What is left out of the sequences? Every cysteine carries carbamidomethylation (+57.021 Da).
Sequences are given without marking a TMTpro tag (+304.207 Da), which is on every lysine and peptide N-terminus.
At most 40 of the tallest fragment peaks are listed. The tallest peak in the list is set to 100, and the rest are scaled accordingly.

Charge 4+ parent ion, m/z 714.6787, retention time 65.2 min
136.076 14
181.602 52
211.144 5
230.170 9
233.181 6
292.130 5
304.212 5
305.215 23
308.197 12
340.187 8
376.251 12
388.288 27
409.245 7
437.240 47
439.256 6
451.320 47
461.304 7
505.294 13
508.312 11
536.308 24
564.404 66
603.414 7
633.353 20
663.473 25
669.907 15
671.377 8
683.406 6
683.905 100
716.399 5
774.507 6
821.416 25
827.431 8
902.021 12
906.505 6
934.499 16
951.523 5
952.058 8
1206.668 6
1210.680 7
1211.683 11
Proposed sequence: AEQMGLKPPLEVYQVLK
Probability: 0.99
Mods: only the fixed ones
Molecular formula: C113[13C]21H222N24[15N]6O34S
Calculated monoisotopic mass: 2854.6812 Da
Error: +1.6 ppm
Intensity explained: 71%
Backbone bonds with an ion: 10 of 16
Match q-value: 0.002
Observed mass: 2854.686 Da
Order not shown by the fragments: M4-G5, P8-E11, V12-Q14
Peak identities:
m/z 683.905: b7²⁺
m/z 564.404: y2
m/z 451.320: y1
m/z 437.240: internal-PPLE
m/z 663.473: y3
m/z 821.416: b5
m/z 536.308: internal-PPLEV
m/z 305.215: intact tag
m/z 633.353: b3
m/z 934.499: b6
m/z 136.076: imm. Y
m/z 505.294: b2
m/z 902.021: b11²⁺
m/z 376.251: b1
m/z 308.197: internal-PPL
m/z 340.187: internal-PLE
m/z 603.414: internal-GLK
m/z 774.507: y4-NH3
m/z 439.256: internal-PLEV
m/z 906.505: a6
m/z 292.130: internal-YQ
m/z 211.144: internal-PL

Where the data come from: The biological source of the sample is Mus musculus. The protease used was trypsin. Recorded with HCD fragmentation (instrument: Orbitrap Eclipse).